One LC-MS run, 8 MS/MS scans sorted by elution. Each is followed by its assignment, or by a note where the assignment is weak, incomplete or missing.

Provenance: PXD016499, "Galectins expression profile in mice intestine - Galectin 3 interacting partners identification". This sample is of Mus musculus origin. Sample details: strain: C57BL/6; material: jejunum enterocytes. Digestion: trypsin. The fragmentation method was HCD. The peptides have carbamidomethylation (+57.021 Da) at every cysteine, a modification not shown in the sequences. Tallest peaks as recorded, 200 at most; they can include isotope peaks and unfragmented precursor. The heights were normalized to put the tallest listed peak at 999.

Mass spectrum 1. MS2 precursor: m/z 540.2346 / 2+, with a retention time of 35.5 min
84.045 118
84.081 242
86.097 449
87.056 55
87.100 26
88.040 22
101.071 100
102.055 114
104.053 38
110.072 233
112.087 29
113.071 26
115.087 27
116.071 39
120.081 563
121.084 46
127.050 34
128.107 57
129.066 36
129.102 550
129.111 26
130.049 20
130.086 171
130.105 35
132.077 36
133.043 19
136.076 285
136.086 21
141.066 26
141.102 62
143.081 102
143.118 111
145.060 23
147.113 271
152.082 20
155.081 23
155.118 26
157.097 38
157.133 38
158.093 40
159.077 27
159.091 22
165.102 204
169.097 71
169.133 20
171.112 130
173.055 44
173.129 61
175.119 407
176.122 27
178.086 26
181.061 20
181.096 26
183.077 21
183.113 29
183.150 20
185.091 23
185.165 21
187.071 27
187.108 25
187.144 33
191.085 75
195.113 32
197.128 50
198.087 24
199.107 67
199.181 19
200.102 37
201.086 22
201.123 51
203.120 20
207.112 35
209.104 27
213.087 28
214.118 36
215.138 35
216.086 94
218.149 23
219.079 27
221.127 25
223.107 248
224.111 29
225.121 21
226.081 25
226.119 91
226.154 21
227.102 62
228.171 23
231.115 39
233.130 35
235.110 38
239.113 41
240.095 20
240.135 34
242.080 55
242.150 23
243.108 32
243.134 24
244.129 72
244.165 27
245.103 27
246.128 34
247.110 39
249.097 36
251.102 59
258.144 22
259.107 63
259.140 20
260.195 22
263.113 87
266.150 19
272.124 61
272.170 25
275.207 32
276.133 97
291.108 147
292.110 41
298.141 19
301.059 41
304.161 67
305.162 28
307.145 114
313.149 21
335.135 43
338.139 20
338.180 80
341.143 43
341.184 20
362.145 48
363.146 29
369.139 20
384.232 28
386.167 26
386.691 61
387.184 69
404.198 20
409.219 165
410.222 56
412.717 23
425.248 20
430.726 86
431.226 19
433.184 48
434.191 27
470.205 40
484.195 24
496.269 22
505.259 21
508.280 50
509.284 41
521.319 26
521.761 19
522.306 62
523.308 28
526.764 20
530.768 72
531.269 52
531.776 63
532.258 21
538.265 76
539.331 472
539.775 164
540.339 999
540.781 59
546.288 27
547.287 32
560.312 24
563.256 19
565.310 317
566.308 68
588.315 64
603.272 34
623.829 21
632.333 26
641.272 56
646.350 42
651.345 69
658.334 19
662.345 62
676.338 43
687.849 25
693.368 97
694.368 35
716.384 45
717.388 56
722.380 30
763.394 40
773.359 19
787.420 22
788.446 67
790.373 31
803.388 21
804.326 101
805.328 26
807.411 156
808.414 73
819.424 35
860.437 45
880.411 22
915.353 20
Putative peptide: FQYGNYCK - tentative, 55%
Interpreted peaks: 84.045 -> Imm-Q-NH3 | 84.081 -> Imm-K-NH3 | 87.056 -> Imm-N | 101.071 -> Imm-Q | 120.081 -> Imm-F | 121.084 -> Imm-F M+1 | 129.102 -> y1-H2O | 130.086 -> y1-NH3 | 133.043 -> Imm-C(cam) | 136.076 -> Imm-Y | 147.113 -> y1 | 259.107 -> b2-NH3 | 276.133 -> b2 | 307.145 -> y2 | 470.205 -> y3 | 641.272 -> y5 | 804.326 -> y6 | 805.328 -> y6 M+1 | 915.353 -> b7-H2O

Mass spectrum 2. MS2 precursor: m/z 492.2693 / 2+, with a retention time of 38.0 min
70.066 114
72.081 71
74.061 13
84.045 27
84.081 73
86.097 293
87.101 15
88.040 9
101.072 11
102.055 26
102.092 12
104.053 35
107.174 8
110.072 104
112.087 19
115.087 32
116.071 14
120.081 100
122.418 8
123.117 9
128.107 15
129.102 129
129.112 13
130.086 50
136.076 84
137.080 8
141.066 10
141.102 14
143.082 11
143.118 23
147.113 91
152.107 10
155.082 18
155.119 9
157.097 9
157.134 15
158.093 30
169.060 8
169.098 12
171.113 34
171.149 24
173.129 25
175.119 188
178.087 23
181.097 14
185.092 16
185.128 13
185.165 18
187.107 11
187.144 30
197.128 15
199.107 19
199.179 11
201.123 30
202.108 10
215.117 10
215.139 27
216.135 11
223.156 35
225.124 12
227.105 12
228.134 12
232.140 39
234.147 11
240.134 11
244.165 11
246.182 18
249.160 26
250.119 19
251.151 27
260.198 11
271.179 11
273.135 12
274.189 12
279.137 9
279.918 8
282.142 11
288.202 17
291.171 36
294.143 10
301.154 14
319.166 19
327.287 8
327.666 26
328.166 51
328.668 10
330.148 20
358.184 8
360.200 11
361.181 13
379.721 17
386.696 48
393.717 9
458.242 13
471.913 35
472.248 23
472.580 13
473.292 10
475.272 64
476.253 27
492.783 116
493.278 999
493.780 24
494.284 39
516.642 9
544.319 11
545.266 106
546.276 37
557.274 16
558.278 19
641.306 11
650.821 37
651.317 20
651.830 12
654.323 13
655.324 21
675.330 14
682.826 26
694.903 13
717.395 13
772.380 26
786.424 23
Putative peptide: unassigned

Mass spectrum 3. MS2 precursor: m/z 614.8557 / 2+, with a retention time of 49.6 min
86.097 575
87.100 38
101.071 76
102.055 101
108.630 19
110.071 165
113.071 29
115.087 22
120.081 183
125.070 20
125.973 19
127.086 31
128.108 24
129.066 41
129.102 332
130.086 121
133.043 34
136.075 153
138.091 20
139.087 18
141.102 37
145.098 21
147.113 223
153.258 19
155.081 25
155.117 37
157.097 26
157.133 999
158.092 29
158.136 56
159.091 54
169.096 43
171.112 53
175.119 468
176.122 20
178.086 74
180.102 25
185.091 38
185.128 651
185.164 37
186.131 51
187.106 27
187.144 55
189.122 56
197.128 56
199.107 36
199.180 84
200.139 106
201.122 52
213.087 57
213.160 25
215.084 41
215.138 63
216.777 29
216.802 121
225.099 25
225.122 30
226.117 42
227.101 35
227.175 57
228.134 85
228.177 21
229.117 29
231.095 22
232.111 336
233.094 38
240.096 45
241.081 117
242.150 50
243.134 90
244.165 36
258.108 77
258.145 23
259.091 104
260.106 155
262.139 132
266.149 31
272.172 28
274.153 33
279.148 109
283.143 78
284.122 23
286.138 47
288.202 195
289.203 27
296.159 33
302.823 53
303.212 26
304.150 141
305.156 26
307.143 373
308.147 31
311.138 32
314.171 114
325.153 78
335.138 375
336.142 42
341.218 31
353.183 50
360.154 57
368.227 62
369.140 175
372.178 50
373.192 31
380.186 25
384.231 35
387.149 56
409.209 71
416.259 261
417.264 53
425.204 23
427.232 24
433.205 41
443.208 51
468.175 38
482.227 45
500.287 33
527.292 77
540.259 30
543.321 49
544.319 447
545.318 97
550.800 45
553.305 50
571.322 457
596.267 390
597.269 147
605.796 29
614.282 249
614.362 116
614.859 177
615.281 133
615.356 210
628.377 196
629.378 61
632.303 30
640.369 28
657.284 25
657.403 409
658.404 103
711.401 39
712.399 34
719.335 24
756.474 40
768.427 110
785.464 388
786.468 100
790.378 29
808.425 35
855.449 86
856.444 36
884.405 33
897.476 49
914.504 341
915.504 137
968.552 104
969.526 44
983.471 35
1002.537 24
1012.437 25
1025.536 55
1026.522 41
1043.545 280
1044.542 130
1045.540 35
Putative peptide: KDTVQIQAGLR - good, 95%
Calculated monoisotopic mass: 1227.6935 Da | Mass error: +2.7 ppm | Explained intensity: 23% | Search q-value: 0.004 | Protein: Voltage-dependent L-type calcium channel subunit alpha-1S (Cacna1s, Q02789) | Order not shown by the fragments: K1-V4, A8-G9
Interpreted peaks: 86.097 -> Imm-L/I | 87.100 -> Imm-L/I M+1 | 101.071 -> Imm-Q | 158.092 -> y1-NH3 | 175.119 -> y1 | 176.122 -> y1 M+1 | 226.117 -> b2-H2O | 227.101 -> b2-NH3 | 242.150 -> internal-AGL | 288.202 -> y2 | 289.203 -> y2 M+1 | 341.218 -> internal-VQI | 416.259 -> y4 | 417.264 -> y4 M+1 | 527.292 -> y5-NH3 | 544.319 -> y5 | 545.318 -> y5 M+1 | 657.403 -> y6 | 658.404 -> y6 M+1 | 768.427 -> y7-NH3 | 785.464 -> y7 | 786.468 -> y7 M+1 | 968.552 -> y9-NH3

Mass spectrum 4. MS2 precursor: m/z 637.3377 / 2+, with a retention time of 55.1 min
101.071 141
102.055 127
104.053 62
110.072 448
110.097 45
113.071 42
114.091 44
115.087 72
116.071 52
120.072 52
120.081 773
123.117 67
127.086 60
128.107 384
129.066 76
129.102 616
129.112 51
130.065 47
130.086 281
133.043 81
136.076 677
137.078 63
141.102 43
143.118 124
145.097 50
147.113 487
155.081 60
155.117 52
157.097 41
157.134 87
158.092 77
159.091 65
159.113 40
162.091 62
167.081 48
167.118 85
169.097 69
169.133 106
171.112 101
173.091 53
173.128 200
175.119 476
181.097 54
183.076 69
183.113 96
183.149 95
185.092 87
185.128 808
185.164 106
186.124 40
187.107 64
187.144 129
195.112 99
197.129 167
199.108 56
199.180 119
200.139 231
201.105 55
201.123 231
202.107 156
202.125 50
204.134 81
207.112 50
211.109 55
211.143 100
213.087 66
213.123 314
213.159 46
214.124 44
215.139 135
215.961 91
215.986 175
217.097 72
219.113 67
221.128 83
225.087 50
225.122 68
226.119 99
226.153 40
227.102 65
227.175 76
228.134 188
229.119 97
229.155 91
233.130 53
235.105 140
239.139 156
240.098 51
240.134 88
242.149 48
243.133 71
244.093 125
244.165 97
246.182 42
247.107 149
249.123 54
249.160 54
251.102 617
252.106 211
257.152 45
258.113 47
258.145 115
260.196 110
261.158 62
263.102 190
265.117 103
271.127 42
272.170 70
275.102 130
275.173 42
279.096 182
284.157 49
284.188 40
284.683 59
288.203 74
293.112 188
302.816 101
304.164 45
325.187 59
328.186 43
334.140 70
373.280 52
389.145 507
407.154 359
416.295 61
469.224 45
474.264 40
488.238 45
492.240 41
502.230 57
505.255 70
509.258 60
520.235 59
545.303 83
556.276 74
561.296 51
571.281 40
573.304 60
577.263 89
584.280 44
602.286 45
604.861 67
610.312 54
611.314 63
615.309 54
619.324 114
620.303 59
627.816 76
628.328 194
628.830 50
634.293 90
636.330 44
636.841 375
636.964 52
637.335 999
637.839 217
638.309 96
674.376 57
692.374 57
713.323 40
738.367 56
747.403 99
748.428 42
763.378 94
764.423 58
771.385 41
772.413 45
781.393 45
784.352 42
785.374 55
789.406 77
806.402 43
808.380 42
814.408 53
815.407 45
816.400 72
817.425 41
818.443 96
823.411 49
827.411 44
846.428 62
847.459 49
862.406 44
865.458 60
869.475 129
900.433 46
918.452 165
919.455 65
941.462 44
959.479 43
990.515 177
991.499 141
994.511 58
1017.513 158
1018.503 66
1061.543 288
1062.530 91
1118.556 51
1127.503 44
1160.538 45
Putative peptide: not identified

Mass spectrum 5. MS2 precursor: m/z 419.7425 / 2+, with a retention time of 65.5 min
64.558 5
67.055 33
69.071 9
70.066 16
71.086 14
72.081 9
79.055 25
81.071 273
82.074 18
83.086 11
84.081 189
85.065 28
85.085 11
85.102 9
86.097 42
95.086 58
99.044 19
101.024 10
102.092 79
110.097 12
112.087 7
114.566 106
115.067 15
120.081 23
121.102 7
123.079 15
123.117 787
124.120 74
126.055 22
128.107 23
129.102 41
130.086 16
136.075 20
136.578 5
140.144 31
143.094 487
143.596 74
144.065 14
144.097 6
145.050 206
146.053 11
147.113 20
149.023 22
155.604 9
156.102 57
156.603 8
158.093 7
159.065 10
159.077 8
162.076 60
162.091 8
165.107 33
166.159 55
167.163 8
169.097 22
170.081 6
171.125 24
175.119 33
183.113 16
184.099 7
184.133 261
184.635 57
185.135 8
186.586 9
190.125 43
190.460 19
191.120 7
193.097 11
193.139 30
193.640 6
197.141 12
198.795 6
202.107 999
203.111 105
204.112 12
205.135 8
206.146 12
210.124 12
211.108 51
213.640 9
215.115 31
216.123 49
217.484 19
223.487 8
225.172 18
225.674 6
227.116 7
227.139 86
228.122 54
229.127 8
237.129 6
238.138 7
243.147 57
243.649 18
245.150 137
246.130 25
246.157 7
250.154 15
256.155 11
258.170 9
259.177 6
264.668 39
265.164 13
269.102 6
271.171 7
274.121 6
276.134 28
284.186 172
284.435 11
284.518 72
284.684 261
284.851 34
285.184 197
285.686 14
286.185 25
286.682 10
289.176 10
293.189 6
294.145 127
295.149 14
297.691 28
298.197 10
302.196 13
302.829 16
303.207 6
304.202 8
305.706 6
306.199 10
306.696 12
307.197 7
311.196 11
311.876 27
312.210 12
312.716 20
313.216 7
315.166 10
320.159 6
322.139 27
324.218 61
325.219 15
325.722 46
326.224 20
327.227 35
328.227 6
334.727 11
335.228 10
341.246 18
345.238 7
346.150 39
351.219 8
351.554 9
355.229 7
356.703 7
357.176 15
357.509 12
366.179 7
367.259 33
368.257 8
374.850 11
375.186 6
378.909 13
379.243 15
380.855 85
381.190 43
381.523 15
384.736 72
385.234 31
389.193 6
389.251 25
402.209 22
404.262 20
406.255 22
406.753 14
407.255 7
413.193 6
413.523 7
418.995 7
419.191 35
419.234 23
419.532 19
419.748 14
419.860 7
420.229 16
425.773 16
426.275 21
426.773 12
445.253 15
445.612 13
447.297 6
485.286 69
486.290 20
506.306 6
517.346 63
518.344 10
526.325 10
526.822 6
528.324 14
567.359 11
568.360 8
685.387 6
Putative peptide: unassigned

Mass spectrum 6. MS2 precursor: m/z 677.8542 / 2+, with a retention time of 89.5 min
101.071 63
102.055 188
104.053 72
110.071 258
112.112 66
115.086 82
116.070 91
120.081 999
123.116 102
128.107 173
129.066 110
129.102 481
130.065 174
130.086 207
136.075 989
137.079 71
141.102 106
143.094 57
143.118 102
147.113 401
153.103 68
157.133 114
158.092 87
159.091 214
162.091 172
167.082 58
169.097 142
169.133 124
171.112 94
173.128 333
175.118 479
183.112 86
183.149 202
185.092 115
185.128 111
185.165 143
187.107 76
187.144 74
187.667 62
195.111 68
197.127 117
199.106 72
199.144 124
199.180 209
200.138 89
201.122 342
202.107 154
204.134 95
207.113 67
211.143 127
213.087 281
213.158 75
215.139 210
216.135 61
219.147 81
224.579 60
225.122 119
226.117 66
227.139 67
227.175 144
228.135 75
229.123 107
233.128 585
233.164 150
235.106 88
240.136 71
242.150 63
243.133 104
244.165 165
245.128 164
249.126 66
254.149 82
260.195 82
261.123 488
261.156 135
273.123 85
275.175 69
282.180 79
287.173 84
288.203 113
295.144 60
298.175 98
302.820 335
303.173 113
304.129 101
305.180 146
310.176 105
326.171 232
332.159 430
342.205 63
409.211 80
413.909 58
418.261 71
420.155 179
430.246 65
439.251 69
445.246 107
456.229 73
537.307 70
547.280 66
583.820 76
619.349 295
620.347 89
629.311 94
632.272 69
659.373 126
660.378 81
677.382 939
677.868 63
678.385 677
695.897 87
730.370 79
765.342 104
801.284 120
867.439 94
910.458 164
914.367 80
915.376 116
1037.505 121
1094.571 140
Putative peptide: none found

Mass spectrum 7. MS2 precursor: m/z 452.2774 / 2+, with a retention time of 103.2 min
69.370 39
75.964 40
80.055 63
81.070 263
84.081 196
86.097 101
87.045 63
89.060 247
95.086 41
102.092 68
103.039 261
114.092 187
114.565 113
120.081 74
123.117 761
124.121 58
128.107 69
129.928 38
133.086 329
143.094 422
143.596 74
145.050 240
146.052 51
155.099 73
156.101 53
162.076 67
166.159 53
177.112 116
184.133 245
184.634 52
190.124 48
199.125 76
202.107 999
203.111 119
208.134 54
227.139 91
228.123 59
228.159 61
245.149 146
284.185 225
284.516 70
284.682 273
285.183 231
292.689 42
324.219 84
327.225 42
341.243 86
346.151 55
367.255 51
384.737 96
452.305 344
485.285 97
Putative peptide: no confident match

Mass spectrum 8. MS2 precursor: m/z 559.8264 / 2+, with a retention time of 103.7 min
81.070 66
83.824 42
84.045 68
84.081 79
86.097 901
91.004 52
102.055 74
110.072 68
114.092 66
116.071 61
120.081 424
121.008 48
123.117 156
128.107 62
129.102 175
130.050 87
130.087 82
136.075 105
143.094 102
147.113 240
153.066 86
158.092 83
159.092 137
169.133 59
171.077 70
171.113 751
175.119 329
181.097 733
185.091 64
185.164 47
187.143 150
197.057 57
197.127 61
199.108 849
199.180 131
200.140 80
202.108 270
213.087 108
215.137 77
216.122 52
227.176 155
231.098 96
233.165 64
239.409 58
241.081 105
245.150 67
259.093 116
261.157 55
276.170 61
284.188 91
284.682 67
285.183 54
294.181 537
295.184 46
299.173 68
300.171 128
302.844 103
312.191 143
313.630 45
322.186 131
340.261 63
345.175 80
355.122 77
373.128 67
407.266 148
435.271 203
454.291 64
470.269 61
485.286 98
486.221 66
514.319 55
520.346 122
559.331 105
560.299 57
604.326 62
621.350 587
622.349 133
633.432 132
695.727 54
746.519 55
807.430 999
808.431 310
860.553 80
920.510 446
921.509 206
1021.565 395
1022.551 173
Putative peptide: no peptide assigned